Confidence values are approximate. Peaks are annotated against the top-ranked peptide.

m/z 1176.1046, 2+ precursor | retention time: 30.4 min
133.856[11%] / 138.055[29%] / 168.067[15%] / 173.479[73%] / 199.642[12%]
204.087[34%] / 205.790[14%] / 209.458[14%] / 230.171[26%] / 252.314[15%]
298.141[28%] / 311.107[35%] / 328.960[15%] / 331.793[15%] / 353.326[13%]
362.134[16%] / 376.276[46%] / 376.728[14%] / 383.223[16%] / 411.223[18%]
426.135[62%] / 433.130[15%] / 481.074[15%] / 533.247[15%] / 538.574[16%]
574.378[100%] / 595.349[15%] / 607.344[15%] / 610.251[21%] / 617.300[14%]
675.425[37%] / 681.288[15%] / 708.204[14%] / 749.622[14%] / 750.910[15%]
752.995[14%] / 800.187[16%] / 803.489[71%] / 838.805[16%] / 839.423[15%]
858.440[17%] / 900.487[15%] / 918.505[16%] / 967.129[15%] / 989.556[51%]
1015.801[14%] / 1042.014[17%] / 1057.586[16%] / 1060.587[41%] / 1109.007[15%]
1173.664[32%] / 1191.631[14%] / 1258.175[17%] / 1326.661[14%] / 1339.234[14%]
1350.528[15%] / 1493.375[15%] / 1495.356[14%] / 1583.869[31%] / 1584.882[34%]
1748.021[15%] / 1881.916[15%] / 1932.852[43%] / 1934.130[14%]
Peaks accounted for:
376.276 → y1 +K[TMT6plex]
574.378 → y3 +PT
675.425 → y4 +T
803.489 → y6 +GA
918.505 → y7 +D
989.556 → y8 +A
1060.587 → y9 +A
1173.664 → y10 +L
1583.869 → y14
311.107 → b2 +M[Oxidation]Y
426.135 → b3 +D
610.251 → b5 +LA
681.288 → b6 +A
900.487 → y7-H2O
362.134 → b3-CH4SO
298.141 → internal PAE
411.223 → internal PAEI
595.349 → internal PAEILA
230.171 → whole tag
1584.882 → y14 isotope
Peptide: M[Oxidation]YDLAASPAEILAADGATPTK[TMT6plex]
Match confidence: 0.99
Modifications: oxidation on M1 and a TMT 6/10/11-plex tag on K21 | Share of listed intensity explained: 48% | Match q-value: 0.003 | Neutral mass: 2350.195 Da | Residues the ladder does not order: M1-Y2, L4-A5, P8-I11, G16-A17, P19-T20

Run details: The sample under study is from Chlamydomonas reinhardtii. Conditions of this sample: material: extracellular vesicles from culture medium. Digestion was done with trypsin. Instrument used: Orbitrap Fusion. Fragmentation used: HCD.